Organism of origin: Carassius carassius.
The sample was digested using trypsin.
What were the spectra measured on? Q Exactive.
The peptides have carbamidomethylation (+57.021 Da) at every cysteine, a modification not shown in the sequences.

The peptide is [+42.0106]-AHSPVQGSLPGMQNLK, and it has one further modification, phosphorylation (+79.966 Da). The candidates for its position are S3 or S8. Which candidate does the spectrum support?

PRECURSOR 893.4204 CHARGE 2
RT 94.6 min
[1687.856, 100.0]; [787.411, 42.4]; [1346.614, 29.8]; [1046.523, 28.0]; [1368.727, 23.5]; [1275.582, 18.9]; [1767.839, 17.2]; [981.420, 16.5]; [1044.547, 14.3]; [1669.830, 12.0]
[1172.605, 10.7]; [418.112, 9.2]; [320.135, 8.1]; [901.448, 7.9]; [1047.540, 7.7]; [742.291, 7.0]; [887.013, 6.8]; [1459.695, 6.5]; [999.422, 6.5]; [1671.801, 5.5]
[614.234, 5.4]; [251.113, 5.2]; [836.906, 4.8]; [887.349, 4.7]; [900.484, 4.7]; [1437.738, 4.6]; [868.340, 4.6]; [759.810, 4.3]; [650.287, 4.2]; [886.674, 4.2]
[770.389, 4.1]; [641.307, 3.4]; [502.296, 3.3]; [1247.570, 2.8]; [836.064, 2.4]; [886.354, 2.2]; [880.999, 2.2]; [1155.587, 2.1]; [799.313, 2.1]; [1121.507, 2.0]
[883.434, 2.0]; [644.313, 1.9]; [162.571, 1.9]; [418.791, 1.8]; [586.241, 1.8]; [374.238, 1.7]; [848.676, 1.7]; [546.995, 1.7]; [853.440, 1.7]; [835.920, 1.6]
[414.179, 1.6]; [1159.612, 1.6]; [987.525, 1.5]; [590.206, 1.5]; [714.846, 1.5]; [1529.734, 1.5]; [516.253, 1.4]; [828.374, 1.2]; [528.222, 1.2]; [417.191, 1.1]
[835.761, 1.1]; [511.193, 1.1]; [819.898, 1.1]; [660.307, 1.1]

The modified residue is S3: [+42.0106]-AHS[+79.9663]PVQGSLPGMQNLK. The fragment evidence, y10 at 1044.547, y11 at 1172.605 and y13 at 1368.727, agrees with S3 but not with S8.

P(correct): 99%
Fragment matches: 374.238 is y3, 502.296 is y4, 787.411 is y7, 900.484 is y8, 987.525 is y9, 1044.547 is y10, 1172.605 is y11, 1368.727 is y13, 836.906 is y15++, 251.113 is b2, 418.112 is b3, 614.234 is b5, 742.291 is b6, 799.313 is b7, 886.354 is b8, 999.422 is b9, 770.389 is y7-NH3, 1155.587 is y11-NH3, 1437.738 is y14-H3PO4, 828.374 is y15-NH3++, 320.135 is b3-H3PO4, 417.191 is b4-H3PO4, 516.253 is b5-H3PO4, 644.313 is b6-H3PO4, 868.340 is b8-H2O, 901.448 is b9-H3PO4, 981.420 is b9-H2O, 714.846 is b14-H3PO4++, 586.241 is a5, 414.179 is internal PGMQ, 528.222 is internal PGMQN, 641.307 is internal PGMQNL